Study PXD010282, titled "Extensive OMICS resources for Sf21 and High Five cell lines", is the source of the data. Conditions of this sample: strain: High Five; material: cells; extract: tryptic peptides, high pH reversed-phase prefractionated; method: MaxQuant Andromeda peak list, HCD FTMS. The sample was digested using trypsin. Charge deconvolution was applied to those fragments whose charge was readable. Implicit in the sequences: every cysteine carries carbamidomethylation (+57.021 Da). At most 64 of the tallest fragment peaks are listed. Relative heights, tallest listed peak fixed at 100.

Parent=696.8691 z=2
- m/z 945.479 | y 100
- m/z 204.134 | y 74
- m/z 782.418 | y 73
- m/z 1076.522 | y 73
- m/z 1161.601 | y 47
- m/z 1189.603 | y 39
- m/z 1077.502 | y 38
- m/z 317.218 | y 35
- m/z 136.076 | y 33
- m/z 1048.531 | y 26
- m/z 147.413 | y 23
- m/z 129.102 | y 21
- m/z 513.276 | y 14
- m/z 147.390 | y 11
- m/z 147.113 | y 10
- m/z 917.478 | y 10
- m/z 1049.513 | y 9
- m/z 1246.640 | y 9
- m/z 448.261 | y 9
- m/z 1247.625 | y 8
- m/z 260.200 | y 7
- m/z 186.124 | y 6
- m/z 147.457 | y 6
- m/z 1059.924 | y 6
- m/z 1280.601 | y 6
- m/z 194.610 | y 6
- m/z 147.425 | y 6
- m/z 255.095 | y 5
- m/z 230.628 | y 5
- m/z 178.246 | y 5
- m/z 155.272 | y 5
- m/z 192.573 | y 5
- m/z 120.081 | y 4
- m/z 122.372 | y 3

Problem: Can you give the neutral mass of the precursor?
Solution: In daltons, 1391.724, from (m/z − 1.00728) × 2.

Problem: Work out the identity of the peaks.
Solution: y1 at 147.113; y2 at 204.134; y3 at 317.218; y4 at 448.261; b4 at 513.276; b7 at 782.418; b8 at 945.479; b9 at 1076.522; b10 at 1189.603; y1-H2O at 129.102; y2-H2O at 186.124; a8 at 917.478; a9 at 1048.531; a10 at 1161.601; Y immonium at 136.076

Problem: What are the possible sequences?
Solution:
  RLQDTPAYMIGK, 99%

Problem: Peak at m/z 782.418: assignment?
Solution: The ion b7 accounts for m/z 782.418: the first 7 residues (RLQDTPA), charge 1+.

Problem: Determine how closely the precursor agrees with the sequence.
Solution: Error in ppm: +0.4 (calculated m/z 696.8688).

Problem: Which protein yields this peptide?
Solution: Nitric oxide-associated protein 1 (LOC113493695, A0A7E5VGW6, Trichoplusia ni), residues 694 to 705.

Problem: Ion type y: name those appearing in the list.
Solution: y1, y2, y3 and y4.